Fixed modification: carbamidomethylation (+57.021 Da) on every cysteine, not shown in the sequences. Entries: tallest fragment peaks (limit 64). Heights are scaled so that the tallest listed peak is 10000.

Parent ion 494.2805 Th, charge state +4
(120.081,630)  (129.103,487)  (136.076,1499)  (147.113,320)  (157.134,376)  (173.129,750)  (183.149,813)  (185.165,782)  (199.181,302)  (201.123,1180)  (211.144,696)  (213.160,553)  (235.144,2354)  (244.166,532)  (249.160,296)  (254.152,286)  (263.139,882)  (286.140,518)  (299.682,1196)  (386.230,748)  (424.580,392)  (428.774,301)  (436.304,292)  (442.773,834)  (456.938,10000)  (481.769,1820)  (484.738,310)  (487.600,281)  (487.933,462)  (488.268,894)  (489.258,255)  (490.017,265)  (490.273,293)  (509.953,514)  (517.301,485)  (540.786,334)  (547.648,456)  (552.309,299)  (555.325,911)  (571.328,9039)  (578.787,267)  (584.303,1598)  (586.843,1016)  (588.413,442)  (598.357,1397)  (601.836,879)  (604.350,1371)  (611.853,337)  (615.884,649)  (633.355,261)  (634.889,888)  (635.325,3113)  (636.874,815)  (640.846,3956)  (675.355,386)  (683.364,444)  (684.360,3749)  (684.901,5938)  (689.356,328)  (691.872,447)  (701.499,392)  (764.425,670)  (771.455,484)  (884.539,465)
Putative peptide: YVAICHPLRYTLIINK 90%
PTMs: only the fixed ones; Formula: C92H148N24O22S; Monoisotopic mass: 1973.0921 Da; Precursor error: +0.4 ppm; Share of listed intensity explained: 25%; Bond coverage: 7 of 15; Measured neutral mass: 1973.093 Da
What each peak is:
(120.081,630) [n/a]  (129.103,487) [y1-H2O]  (136.076,1499) [imm Y]  (147.113,320) [y1]  (157.134,376) [n/a]  (173.129,750) [n/a]  (183.149,813) [n/a]  (185.165,782) [n/a]  (199.181,302) [n/a]  (201.123,1180) [n/a]  (211.144,696) [n/a]  (213.160,553) [n/a]  (235.144,2354) [a2]  (244.166,532) [y4(2+)]  (249.160,296) [n/a]  (254.152,286) [n/a]  (263.139,882) [b2]  (286.140,518) [n/a]  (299.682,1196) [n/a]  (386.230,748) [n/a]  (424.580,392) [n/a]  (428.774,301) [n/a]  (436.304,292) [n/a]  (442.773,834) [n/a]  (456.938,10000) [n/a]  (481.769,1820) [n/a]  (484.738,310) [n/a]  (487.600,281) [n/a]  (487.933,462) [n/a]  (488.268,894) [n/a]  (489.258,255) [n/a]  (490.017,265) [n/a]  (490.273,293) [n/a]  (509.953,514) [y12(3+)]  (517.301,485) [n/a]  (540.786,334) [n/a]  (547.648,456) [y13(3+)]  (552.309,299) [n/a]  (555.325,911) [n/a]  (571.328,9039) [y14(3+)]  (578.787,267) [n/a]  (584.303,1598) [n/a]  (586.843,1016) [n/a]  (588.413,442) [n/a]  (598.357,1397) [n/a]  (601.836,879) [n/a]  (604.350,1371) [y15(3+)]  (611.853,337) [n/a]  (615.884,649) [y10(2+)]  (633.355,261) [n/a]  (634.889,888) [n/a]  (635.325,3113) [n/a]  (636.874,815) [n/a]  (640.846,3956) [n/a]  (675.355,386) [n/a]  (683.364,444) [n/a]  (684.360,3749) [n/a]  (684.901,5938) [n/a]  (689.356,328) [n/a]  (691.872,447) [n/a]  (701.499,392) [n/a]  (764.425,670) [y12(2+)]  (771.455,484) [n/a]  (884.539,465) [n/a]

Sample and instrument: Sample conditions: run type: standard. Fragment ions were generated by HCD. These are synthetic peptides, not a digest.